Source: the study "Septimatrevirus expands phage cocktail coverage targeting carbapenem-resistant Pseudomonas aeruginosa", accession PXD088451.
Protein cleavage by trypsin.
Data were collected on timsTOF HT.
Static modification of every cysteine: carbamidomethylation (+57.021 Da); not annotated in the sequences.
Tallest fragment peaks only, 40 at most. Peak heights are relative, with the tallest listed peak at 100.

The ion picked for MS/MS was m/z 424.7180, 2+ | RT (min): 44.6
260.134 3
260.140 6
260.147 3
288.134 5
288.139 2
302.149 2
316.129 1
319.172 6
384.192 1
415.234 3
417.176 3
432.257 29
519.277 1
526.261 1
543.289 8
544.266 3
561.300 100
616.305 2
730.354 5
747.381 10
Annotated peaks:
ion	m/z
a2	260.14
b2	288.13
y3-NH3	302.15
int. WE	316.13
y3	319.17
y4-NH3	415.23
b3	417.18
y4	432.26
y5-H2O	543.29
y5-NH3	544.27
y5	561.30
y6-NH3	730.35
y6	747.38
ID: TWELGSR (99%)
Molecular formula: C37H57N11O12 | Calculated mass: 847.4188 Da | Precursor error: +3.1 ppm | Explained intensity: 94% | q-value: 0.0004 | Precursor neutral mass: 847.421 Da